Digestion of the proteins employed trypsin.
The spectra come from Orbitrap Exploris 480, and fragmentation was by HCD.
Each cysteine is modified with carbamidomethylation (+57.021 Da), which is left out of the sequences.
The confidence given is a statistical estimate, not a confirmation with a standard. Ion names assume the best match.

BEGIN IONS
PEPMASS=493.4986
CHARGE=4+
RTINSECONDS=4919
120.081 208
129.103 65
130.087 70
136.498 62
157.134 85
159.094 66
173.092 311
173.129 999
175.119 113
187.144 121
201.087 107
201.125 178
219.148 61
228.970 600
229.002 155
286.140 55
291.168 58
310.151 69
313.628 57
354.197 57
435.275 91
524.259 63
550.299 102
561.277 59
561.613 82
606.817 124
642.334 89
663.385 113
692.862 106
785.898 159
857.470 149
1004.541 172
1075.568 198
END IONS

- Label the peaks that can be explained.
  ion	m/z
y1	175.119
y3	435.275
y4	550.299
y5	663.385
y7	857.470
y8	1004.541
y9	1075.568
y10(2+)	606.817
y11(2+)	642.334
y12(2+)	692.862
y14(2+)	785.898
y14(3+)	524.259
b2	201.125
a2	173.129
internal TA	173.092
internal AE	201.087
internal TAH	310.151
F immonium	120.081

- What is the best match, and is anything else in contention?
  SIAEGETAHAFGHLDFIR - firm, 99%

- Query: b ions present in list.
  b2.